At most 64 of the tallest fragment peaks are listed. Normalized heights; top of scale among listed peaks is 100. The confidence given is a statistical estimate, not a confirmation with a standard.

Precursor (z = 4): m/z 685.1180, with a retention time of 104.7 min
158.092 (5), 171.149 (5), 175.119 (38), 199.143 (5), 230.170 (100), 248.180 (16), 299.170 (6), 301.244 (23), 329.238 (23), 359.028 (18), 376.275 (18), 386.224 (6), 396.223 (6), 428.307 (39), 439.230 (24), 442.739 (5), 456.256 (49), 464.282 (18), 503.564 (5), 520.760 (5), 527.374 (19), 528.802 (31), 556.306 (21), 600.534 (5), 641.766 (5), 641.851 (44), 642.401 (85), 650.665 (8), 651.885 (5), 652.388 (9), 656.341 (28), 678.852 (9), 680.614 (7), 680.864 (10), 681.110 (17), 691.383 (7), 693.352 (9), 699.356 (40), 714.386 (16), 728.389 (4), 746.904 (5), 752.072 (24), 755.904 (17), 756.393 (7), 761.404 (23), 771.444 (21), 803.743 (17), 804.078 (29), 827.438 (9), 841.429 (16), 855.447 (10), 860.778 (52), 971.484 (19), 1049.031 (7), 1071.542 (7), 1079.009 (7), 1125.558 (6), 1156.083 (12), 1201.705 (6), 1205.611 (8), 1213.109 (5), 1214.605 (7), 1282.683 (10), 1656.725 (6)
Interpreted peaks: 175.119 -> y(1); 456.256 -> y(4); 464.282 -> y(6)²⁺; 528.802 -> y(7)²⁺; 1282.683 -> y(9); 641.851 -> y(9)²⁺; 691.383 -> y(10)²⁺; 755.904 -> y(11)²⁺; 556.306 -> y(12)³⁺; 656.341 -> y(15)³⁺; 699.356 -> y(16)³⁺; 803.743 -> y(19)³⁺; 329.238 -> b(1); 428.307 -> b(2); 527.374 -> b(3); 642.401 -> b(4); 771.444 -> b(5); 1071.542 -> b(8); 678.852 -> b(10)²⁺; 728.389 -> b(11)²⁺; 841.429 -> b(13)²⁺; 761.404 -> b(16)³⁺; 158.092 -> y(1)-NH3; 439.230 -> y(4)-NH3; 746.904 -> y(11)-H2O²⁺; 301.244 -> a(1); 680.614 -> parent-H2O⁴⁺; 680.864 -> parent-NH3⁴⁺; 171.149 -> internal VV-CO; 199.143 -> internal VV; 230.170 -> cleaved tag; 681.110 -> parent-NH3⁴⁺ 13C; 804.078 -> y(19)³⁺ 13C
Matches:
1. [+229.1629]-VVVDEGQDREVPEENK[+229.1629]PPSR (0.99)
Chemical formula: C111[13C]8H195N31[15N]2O40; Calculated mass: 2736.4448 Da; Precursor error: -0.7 ppm; Share of listed intensity explained: 71%; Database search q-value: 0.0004; From protein: Solute carrier family 38 member 10 (SLC38A10, Q9HBR0); Taxon: Homo sapiens; Order not fixed by the main ion series: G6-D8, P12-E13, N15-K16, P17-S19

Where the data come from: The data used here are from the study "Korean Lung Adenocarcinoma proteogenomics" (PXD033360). Species: Homo sapiens. Conditions of this sample: material: lung tissue; clinical group: never-smoker lung adenocarcinoma without EGFR or ALK alteration; extract: tryptic peptides, high-pH reversed-phase fraction, global proteome; fraction: 16. Digestion: trypsin. Instrument used: Q Exactive. Fragmentation used: HCD.